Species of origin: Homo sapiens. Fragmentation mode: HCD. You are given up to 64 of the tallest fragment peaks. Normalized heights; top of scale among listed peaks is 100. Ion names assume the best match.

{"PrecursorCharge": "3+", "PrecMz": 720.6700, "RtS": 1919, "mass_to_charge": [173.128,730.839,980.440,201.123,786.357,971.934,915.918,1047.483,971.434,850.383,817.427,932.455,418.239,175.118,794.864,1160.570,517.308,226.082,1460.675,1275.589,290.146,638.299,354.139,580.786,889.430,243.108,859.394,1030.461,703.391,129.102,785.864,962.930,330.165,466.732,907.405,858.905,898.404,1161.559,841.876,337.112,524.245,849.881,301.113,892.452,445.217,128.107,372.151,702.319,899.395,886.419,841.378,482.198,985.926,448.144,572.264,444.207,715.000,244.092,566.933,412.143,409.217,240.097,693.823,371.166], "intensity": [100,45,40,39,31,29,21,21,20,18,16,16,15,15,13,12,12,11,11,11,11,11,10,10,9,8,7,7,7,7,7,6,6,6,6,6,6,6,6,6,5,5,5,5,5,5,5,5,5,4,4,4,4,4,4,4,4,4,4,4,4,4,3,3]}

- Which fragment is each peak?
  175.118: y1 +R
290.146: y2 +D
418.239: y3 +K
517.308: y4 +V
703.391: y5 +W
817.427: y6 +N
409.217: y6 2+
932.455: y7 +D
466.732: y7 2+
1047.483: y8 +D
524.245: y8 2+
1160.570: y9 +I
580.786: y9 2+
1275.589: y10 +D
638.299: y10 2+
1460.675: y12 +GQ
730.839: y12 2+
794.864: y13 2+ +Q
858.905: y14 2+ +Q
915.918: y15 2+ +N
980.440: y16 2+ +E
201.123: b2 +TV
330.165: b3 +E
444.207: b4 +N
572.264: b5 +Q
1030.461: y8-NH3
785.864: y13-H2O 2+
786.357: y13-NH3 2+
850.383: y14-NH3 2+
907.405: y15-NH3 2+
971.434: y16-H2O 2+
971.934: y16-NH3 2+
173.128: a2
226.082: int(EN-H2O)
243.108: int(NQ)
244.092: int(EN)
301.113: int(GQD)
354.139: int(ENQ-H2O)
371.166: int(NQQ)
372.151: int(ENQ)

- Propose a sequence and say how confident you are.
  {"TVENQQGQDIDDNWVKDR": "99%"}

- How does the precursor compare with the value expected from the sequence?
  Expected m/z 720.6699; deviation +0.1 ppm.

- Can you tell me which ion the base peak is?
  The ion observed at m/z 173.128 is a2. It represents the first 2 residues (TV), charge 1+, minus CO.

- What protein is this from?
  45 kDa calcium-binding protein (SDF4, Q9BRK5), residues 265 to 282.